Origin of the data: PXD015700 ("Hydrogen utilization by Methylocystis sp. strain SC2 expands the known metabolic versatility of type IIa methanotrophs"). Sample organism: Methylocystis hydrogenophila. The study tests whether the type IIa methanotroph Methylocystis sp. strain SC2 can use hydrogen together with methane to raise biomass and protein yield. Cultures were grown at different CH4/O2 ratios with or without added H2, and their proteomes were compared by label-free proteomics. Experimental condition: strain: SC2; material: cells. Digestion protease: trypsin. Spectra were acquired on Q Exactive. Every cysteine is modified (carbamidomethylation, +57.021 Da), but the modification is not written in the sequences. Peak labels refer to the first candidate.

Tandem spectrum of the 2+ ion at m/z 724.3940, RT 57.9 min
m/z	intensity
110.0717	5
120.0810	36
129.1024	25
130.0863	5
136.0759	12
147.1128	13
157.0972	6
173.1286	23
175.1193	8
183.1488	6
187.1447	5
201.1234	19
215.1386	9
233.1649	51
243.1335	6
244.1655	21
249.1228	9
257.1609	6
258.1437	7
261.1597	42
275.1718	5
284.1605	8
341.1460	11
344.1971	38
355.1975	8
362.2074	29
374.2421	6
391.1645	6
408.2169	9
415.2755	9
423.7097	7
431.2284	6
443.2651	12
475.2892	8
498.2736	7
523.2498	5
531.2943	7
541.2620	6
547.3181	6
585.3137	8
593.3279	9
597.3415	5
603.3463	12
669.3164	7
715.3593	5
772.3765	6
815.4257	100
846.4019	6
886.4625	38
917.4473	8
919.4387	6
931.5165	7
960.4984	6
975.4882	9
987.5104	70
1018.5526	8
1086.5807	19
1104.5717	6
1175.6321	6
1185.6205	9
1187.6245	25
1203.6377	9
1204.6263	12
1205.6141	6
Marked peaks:
147.1128: y(1) +K
275.1718: y(2) +Q
374.2421: y(3) +V
475.2892: y(4) +T
603.3463: y(5) +Q
815.4257: y(7) +PD
408.2169: y(7)(2+)
886.4625: y(8) +A
987.5104: y(9) +T
1086.5807: y(10) +V
1187.6245: y(11) +T
261.1597: b(2) +LF
362.2074: b(3) +T
129.1024: y(1)-H2O
130.0863: y(1)-NH3
257.1609: y(2)-H2O
258.1437: y(2)-NH3
585.3137: y(11)-H2O(2+)
344.1971: b(3)-H2O
443.2651: b(4)-H2O
233.1649: a(2)
173.1286: int TV-CO
201.1234: int TV
249.1228: int FT
341.1460: int PDQ
541.2620: int PDQTV
669.3164: int PDQTVQ
120.0810: imm. F
Suggested sequence: LFTVTAPDQTVQK - high
Mass error: +1.1 ppm
Share of listed intensity explained: 70%
Order taken from the database: L1-F2, P7-D8